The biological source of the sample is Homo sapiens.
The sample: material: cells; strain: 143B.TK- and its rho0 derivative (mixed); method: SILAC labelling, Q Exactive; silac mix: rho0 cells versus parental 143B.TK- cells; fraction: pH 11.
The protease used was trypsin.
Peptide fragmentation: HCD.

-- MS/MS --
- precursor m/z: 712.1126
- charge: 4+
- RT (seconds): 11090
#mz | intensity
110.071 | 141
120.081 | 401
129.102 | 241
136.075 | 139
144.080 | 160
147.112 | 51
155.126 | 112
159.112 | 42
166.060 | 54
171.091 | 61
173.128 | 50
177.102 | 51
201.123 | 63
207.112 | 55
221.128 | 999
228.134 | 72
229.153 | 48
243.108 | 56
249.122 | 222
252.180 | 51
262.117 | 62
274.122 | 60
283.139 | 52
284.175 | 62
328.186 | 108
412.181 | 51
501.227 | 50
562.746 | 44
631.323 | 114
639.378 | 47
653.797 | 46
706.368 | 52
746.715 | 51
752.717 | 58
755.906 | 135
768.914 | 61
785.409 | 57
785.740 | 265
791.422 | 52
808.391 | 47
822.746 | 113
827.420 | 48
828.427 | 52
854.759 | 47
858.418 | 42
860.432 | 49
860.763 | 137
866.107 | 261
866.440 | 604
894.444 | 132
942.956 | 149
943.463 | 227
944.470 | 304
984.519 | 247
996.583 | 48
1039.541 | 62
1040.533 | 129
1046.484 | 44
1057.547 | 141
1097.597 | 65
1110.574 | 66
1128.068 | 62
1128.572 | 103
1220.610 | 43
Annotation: 147.11 [y1+ +K], 944.47 [y8+], 1220.61 [y10+ +YL], 942.96 [y16++], 1128.07 [y19++ +EIK], 785.41 [y20+++ +V], 866.11 [y22+++ +NQ], 249.12 [b2+ +TF], 1057.55 [b9+], 894.44 [b15++], 129.10 [y1-H2O+], 1039.54 [b9-H2O+], 1040.53 [b9-NH3+], 221.13 [a2+], 173.13 [internal SI-CO], 201.12 [internal SI], 228.13 [internal QV], 243.11 [internal NQ], 262.12 [internal FN], 110.07 [H immonium], 120.08 [F immonium], 136.08 [Y immonium], 785.74 [y20+++ isotope], 866.44 [y22+++ isotope], 943.46 [y16++ isotope], 1128.57 [y19++ isotope]
Proposed peptides:
  TFNQVEIKPEMIGHYLGEFSITYK as its M+1 isotope, 90%
Monoisotopic mass: 2843.4204 Da; Backbone bonds with an ion: 9 of 23; Protein match: Small ribosomal subunit protein uS19 (RPS15, P62841); Stretches of unproven order: T1-F2, N3-Q4, E6-K8, E10-H14, G17-Y23